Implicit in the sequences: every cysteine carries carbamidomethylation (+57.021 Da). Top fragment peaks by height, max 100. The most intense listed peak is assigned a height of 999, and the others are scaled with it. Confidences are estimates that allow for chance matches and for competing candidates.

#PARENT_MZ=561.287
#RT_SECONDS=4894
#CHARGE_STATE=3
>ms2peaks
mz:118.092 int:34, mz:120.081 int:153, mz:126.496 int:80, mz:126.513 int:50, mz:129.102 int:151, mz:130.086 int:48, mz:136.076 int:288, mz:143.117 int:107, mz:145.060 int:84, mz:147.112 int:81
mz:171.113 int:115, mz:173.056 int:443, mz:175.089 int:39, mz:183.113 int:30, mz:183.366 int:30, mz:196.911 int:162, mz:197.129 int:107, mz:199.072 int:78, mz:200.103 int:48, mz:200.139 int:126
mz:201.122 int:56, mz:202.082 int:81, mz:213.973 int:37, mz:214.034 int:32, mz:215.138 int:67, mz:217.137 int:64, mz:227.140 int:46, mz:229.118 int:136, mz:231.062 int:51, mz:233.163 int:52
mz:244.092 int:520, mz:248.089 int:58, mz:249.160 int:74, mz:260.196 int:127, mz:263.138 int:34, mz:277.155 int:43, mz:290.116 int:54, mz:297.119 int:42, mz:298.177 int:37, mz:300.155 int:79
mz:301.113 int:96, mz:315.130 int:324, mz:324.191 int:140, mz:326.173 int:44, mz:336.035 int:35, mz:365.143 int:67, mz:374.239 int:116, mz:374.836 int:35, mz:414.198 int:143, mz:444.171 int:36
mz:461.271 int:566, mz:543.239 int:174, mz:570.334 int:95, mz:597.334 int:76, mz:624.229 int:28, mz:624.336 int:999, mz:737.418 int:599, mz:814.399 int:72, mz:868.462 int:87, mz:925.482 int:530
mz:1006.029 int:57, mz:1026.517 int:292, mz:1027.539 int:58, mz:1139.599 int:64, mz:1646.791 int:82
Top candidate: DGAAVEITGMLYSNLK
Probability: 99%
Modified residues: none
Elemental formula: C73H120N18O25S
Matched intensity: 77%
Bond coverage: 14 of 15
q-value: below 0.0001
Source protein: Glycogen debranching enzyme (SMACR_01428, A0A8S8ZXT7)
Location: 1296-1311
Taxon: Sordaria macrospora
Observed mass: 1680.839 Da
Peaks accounted for: 624.336 y5; 737.418 y6; 461.271 y4; 925.482 y8; 244.092 b3; 173.056 b2; 315.130 b4; 1026.517 y9; 136.076 immonium Y; 543.239 b6; 129.102 y1-18; 414.198 b5; 229.118 internal VE; 260.196 y2; 374.239 y3; 171.113 internal AV; 143.117 internal AV-28; 197.129 internal IT-18; 868.462 y7; 145.060 a2; 147.112 y1; 202.082 internal SN; 300.155 internal AVE; 249.160 internal LY-28; 814.399 b9; 365.143 internal YSN; 215.138 internal IT; 1139.599 y10; 201.122 internal VE-28; 290.116 internal TGM; 130.086 y1-17; 200.103 internal GAA; 277.155 internal LY; 297.119 b4-18

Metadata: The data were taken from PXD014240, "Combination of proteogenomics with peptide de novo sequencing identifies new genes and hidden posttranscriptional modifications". organism=Sordaria macrospora. The digest was prepared with trypsin.